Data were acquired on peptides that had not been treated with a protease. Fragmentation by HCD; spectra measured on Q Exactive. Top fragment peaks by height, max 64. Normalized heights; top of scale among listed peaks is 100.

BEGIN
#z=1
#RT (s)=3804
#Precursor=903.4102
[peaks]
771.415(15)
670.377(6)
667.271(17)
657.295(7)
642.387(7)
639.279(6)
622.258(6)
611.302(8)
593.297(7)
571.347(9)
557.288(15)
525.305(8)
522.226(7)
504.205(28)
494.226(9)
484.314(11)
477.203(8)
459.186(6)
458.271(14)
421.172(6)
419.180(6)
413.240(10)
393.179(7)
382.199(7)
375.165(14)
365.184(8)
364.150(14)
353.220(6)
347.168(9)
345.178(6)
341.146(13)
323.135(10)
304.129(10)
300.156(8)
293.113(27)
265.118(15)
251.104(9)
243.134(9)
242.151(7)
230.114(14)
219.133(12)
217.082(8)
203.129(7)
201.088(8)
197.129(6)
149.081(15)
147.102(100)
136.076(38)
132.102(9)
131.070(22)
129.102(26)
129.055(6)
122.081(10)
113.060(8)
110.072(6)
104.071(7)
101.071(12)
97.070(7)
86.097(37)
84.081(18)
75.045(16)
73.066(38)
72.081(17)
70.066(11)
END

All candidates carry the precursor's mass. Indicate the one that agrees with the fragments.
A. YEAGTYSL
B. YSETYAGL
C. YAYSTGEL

Choice A (YEAGTYSL).

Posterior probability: 0.99
Assignments: 136.076 Y immonium, 86.097 L/I immonium, 504.205 b5-H2O, 293.113 b2, 667.271 b6-H2O, 265.118 a2, 364.150 b3, 230.114 internal AGT, 219.133 y2, 132.102 y1, 494.226 a5, 611.302 y6, 593.297 y6-H2O, 393.179 a4, 522.226 b5, 382.199 y3, 421.172 b4